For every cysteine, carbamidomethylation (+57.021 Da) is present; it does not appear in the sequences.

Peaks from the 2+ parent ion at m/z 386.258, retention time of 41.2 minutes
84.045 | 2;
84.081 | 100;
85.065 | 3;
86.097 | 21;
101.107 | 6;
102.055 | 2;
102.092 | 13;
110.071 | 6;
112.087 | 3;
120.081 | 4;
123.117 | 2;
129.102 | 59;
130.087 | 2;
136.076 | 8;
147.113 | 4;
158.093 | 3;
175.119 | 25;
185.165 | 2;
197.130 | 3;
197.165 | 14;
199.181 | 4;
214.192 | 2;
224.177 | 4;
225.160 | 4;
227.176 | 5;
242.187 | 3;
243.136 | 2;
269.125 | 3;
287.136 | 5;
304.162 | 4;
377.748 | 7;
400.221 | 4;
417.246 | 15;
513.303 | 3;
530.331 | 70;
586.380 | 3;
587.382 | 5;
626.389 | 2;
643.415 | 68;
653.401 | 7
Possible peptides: {"KLIVNGK": 0.90}
Modified residues: none; Elemental formula: C35H66N10O9; Calculated mass: 770.5014 Da; Matched intensity: 77%; Cleavages seen: 4 of 6; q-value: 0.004; Residues whose order the peaks leave open: V4-G6
Assignments: 84.081 is imm(K-17), 86.097 is imm(L/I), 101.107 is a1, 129.102 is y1-18, 130.087 is y1-17, 147.113 is y1, 199.181 is int LI-28, 214.192 is a2, 224.177 is b2-18, 225.160 is b2-17, 227.176 is int LI, 242.187 is b2, 377.748 is prec-17^2+, 400.221 is y4-17, 417.246 is y4, 513.303 is y5-17, 530.331 is y5, 626.389 is y6-17, 643.415 is y6

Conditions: Sample from Bombyx mori. Protein digestion was performed with trypsin. The mass spectrometer used was Orbitrap Exploris 480, with HCD as the fragmentation method.